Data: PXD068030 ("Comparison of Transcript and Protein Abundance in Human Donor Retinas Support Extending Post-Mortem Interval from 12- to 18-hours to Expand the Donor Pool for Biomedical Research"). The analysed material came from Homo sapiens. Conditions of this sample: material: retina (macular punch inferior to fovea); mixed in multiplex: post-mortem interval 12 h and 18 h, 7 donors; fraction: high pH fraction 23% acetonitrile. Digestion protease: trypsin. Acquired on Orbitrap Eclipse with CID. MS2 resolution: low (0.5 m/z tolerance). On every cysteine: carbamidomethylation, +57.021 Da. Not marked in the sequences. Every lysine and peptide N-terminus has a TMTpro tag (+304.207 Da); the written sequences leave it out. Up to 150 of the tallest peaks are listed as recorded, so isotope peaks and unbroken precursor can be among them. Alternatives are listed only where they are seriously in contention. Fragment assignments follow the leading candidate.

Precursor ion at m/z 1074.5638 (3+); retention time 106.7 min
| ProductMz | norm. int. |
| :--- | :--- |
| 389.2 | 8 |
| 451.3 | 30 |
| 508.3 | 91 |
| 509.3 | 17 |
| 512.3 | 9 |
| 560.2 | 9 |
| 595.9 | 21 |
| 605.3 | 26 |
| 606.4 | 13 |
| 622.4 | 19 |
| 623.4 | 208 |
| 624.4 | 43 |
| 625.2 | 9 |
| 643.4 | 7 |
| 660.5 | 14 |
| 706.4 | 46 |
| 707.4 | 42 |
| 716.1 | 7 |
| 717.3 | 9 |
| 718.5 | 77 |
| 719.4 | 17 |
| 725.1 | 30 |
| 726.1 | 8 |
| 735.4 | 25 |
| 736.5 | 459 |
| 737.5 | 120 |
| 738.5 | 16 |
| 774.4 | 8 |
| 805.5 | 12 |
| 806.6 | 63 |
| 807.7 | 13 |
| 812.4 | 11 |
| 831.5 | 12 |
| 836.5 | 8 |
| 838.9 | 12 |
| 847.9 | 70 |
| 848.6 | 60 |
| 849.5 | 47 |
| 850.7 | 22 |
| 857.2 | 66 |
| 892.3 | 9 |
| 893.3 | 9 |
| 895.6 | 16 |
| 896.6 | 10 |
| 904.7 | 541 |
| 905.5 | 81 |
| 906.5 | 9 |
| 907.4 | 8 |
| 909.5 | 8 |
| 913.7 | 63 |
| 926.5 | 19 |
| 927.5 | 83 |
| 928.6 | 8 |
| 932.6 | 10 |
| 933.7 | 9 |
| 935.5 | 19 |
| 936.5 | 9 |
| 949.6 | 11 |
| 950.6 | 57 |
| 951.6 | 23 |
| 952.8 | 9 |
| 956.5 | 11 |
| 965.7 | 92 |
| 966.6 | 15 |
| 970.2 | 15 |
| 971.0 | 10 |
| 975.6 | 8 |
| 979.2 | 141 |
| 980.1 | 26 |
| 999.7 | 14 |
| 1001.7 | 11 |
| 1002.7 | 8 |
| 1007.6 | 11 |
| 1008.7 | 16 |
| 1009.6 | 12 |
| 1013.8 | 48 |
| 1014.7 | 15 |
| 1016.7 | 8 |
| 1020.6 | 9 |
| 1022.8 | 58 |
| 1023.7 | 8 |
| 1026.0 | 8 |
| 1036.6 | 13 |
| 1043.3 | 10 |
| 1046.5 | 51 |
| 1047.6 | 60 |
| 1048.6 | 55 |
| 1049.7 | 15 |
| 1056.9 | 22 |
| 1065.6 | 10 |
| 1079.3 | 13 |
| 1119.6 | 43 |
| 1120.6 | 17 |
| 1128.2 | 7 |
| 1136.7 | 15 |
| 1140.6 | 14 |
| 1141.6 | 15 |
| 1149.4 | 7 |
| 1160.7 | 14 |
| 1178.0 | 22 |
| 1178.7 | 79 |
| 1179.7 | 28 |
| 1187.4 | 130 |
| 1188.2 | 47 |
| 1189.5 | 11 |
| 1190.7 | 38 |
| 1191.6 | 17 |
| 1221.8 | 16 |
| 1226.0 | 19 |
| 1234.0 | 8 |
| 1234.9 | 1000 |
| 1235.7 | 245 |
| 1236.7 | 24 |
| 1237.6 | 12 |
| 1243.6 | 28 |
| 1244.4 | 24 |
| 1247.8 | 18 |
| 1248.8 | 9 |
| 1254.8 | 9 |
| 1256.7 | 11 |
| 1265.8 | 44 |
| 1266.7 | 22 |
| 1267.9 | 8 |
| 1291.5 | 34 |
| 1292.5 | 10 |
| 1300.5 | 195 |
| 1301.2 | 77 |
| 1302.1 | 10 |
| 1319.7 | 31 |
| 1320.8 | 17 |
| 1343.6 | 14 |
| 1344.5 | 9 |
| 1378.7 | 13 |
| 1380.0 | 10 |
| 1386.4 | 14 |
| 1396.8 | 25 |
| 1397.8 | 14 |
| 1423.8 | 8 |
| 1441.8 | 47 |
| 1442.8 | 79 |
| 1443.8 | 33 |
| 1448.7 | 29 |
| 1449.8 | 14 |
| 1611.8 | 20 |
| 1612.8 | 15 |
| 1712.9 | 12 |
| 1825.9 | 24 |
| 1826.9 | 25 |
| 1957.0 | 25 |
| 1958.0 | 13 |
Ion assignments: 451.3 y1 +K; 508.3 y2 +G; 623.4 y3 +N[+0.9840]; 736.5 y4 +I; 950.6 y6 +TI; 1178.7 y8 +ID; 1265.8 y9 +S; 1396.8 y10 +M; 1119.6 b8; 1190.7 b9 +A; 1319.7 b10 +E; 1448.7 b11 +E; 1611.8 b12 +Y; 857.2 b13²⁺ +T; 1825.9 b14 +L; 913.7 b14²⁺; 1957.0 b15 +M; 979.2 b15²⁺; 1187.4 b19²⁺; 1243.6 b20²⁺ +I; 1300.5 b21²⁺ +I; 605.3 y3-H2O; 718.5 y4-H2O; 1047.6 y7-H2O; 847.9 b13-H2O²⁺; 904.7 b14-H2O²⁺; 1234.9 b20-H2O²⁺; 509.3 y2 M+1; 606.4 y3-H2O M+1; 624.4 y3 M+1; 719.4 y4-H2O M+1; 737.5 y4 M+1; 951.6 y6 M+1; 1120.6 b8 M+1; 1179.7 y8 M+1; 1191.6 b9 M+1; 1266.7 y9 M+1; 1320.8 b10 M+1; 1397.8 y10 M+1; 1449.8 b11 M+1; 1612.8 b12 M+1; 1826.9 b14 M+1; 1958.0 b15 M+1
Match: AQNSTELAAEEYTLMSIDTIIN[+0.9840]GK [95%]
Molecular formula: C127[13C]14H231N29[15N]4O49S
Mass error: +0.8 ppm
From protein: Glutamate--cysteine ligase catalytic subunit (GCLC, P48506)
Species: Homo sapiens
Residues whose order the peaks leave open: A1-A8, I17-D18